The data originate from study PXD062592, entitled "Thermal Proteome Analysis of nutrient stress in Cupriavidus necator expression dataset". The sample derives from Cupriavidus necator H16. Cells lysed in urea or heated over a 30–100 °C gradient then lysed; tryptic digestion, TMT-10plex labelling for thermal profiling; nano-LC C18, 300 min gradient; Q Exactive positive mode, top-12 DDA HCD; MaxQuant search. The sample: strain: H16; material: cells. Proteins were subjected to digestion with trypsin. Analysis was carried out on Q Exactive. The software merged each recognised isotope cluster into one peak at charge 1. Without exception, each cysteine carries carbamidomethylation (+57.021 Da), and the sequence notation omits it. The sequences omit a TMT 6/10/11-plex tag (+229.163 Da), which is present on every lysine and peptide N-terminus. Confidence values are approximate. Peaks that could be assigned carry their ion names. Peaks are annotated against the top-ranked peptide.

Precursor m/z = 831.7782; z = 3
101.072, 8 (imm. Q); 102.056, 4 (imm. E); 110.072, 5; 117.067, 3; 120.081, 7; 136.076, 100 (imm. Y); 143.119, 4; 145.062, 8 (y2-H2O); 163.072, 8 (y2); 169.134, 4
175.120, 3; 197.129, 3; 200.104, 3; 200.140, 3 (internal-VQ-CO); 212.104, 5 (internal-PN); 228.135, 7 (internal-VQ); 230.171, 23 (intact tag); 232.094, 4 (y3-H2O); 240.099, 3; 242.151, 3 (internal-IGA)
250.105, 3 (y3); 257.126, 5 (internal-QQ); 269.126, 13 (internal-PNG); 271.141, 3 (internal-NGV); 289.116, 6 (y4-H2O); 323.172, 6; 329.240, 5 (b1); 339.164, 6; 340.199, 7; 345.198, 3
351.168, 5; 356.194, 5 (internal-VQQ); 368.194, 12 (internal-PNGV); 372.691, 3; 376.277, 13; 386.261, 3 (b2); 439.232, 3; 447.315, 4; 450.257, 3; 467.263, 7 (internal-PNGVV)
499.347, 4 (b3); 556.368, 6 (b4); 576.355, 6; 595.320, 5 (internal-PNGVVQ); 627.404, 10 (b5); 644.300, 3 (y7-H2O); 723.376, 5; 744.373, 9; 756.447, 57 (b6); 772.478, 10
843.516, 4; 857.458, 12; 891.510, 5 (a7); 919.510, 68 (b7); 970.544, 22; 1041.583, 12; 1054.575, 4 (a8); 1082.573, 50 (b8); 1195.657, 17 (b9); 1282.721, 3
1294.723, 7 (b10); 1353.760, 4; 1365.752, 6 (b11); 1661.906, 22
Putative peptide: VGIGAEYYLVAPNGVVQQVGSGS
Chance of being right: 99%
Chemical formula: C109[13C]4H178N27[15N]O35; Theoretical neutral mass: 2492.3114 Da; Precursor error: +0.6 ppm; Share of listed intensity explained: 70%; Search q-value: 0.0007; From protein: Hypothetical membrane associated protein (H16_A0407, Q0KEL4); Protein positions: 90-112; Taxon: Cupriavidus necator; Measured neutral mass: 2492.313 Da